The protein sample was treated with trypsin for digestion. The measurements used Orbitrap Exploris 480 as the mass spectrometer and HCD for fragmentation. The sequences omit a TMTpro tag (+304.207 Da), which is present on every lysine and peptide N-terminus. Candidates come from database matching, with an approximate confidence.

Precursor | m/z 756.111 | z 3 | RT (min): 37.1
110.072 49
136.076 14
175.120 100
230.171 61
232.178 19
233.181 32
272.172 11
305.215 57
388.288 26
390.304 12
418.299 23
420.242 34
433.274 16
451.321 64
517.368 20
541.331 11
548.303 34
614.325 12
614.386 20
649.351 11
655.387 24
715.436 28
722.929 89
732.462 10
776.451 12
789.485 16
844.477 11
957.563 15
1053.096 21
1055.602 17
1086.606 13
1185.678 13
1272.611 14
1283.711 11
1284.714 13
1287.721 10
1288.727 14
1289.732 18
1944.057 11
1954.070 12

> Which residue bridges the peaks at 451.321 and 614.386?
A difference of 163.065 is observed; it matches tyrosine (Y), residue mass 163.063.

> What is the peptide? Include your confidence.
#1 QDTKVELETYK (firm)

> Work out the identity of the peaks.
136.076: imm. Y
305.215: whole tag
433.274: b1
451.321: y1
541.331: b4^2
548.303: b2
614.386: y2
649.351: b3
655.387: b6^2
715.436: y3
776.451: b8^2
844.477: y4
957.563: y5
1086.606: y6
1185.678: y7

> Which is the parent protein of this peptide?
RUN and FYVE domain-containing protein 1 (Rufy1, Q8BIJ7), residues 384 to 394.

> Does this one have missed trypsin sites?
1, on the C-terminal side of K4.